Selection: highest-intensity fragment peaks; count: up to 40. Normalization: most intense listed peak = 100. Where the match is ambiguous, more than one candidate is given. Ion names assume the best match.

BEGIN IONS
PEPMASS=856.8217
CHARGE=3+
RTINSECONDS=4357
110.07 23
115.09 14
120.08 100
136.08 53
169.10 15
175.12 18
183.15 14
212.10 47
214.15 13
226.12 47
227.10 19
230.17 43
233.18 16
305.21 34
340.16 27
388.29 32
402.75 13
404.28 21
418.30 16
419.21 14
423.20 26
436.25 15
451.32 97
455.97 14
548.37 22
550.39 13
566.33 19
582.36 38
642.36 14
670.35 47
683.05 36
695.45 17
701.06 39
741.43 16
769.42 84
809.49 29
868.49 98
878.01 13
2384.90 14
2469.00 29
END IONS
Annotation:
m/z 451.32: y1
m/z 582.36: y2
m/z 695.45: y3
m/z 809.49: y4
m/z 436.25: b1
m/z 670.35: b3
m/z 769.42: b4
m/z 868.49: b5
m/z 642.36: a3
m/z 741.43: a4
m/z 212.10: PN internal
m/z 226.12: PQ internal
m/z 340.16: PNQ internal
m/z 566.33: PQLNI internal
m/z 120.08: Imm-F
m/z 305.21: intact tag
Best candidate: [TMTpro]-MSFVVPNQTLPQLNIMK[TMTpro]
Confidence: 0.99
Next best: none close
Calculated mass: 2567.4465 Da; Precursor mass error: -1.2 ppm; Explained intensity: 58%; Protein: Inositol polyphosphate 5-phosphatase OCRL (OCRL, Q01968); Organism: Homo sapiens; Measured neutral mass: 2567.443 Da

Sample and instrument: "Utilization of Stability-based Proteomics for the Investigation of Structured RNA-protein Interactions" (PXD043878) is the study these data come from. The analysed material came from Homo sapiens. Conditions of this sample: strain: LNCaP; material: nuclear lysate. The digesting enzyme was trypsin. Setup: Orbitrap Exploris 480, HCD.